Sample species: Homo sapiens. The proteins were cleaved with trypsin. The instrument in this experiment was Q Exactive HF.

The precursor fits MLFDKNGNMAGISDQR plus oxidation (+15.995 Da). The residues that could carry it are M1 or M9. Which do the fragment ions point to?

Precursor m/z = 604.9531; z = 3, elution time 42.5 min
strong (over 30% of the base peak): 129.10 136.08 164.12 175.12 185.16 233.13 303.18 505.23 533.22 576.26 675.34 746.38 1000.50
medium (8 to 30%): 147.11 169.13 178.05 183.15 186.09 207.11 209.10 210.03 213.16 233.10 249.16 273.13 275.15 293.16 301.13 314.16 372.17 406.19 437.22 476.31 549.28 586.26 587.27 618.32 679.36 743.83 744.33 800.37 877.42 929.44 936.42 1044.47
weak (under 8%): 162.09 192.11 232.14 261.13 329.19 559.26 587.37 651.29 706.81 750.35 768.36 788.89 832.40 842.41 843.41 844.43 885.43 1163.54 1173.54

Take b_2 at 261.13, y_8 at 877.42 and b_8 at 936.42: this evidence fits M1 and not M9. M[+15.9949]LFDKNGNMAGISDQR, with M1 as the site.

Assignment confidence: 0.99
Peak annotations: 175.12 [y_1]; 233.13 [a_2]; 261.13 [b_2]; 303.18 [y_2]; 505.23 [y_4]; 618.32 [y_5]; 675.34 [y_6]; 746.38 [y_7]; 768.36 [y_14-17^2]; 877.42 [y_8]; 936.42 [b_8]
Apparently also in the isolation window: IVLGQEQDSYGGKFDR [z=3] - 213.16 [b_2]; 437.22 [y_3]; 679.36 [y_6]; 842.41 [y_7]; 1044.47 [y_9]